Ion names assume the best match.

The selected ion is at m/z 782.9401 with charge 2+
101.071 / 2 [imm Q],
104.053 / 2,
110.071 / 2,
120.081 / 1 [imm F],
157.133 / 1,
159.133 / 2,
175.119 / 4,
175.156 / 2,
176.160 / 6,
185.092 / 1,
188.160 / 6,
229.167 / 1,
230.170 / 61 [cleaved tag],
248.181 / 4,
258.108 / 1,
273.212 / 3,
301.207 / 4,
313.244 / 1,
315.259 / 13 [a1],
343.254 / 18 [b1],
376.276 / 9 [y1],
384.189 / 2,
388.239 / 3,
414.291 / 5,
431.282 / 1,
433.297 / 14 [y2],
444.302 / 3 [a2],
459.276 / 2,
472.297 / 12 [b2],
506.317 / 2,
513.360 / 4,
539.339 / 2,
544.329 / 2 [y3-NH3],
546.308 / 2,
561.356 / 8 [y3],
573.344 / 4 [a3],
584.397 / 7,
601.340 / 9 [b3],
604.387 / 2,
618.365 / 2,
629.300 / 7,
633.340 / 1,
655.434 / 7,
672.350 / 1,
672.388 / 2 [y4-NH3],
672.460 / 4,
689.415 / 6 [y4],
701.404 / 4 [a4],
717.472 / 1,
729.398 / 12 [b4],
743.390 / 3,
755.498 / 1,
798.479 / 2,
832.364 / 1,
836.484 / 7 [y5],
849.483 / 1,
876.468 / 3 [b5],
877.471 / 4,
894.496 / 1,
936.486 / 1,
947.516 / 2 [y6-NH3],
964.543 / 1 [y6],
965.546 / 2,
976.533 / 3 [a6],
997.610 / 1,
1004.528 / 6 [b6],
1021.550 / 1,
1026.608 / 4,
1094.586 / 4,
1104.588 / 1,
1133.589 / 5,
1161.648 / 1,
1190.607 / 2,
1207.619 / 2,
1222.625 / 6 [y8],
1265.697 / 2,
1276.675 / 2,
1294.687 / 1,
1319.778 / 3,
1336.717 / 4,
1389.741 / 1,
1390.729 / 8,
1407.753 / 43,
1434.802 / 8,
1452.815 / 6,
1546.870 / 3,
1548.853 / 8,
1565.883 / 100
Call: (+229.16)-LEEQFQQGK(+229.16) (confident)
PTMs: a TMT 6/10/11-plex tag on the N-terminus and a TMT 6/10/11-plex tag on K9; Formula: C64[13C]8H115N15[15N]2O21; Calculated monoisotopic mass: 1563.8663 Da; Error: -0.4 ppm; Explained intensity: 39%; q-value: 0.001; Taxon: Homo sapiens; Termini: one end was not made by the enzyme; Order not fixed by the main ion series: none

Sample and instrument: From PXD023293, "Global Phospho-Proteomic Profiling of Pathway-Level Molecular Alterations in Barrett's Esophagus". Origin (species): Homo sapiens. Sample details: material: esophageal biopsy; multiplexed: Barrett's esophagus, paired adjacent normal and non-Barrett's control biopsies. The digestion used trypsin. The instrument in this experiment was Q Exactive HF-X. Fragments with a clear isotope pattern were recalculated as singly charged ions.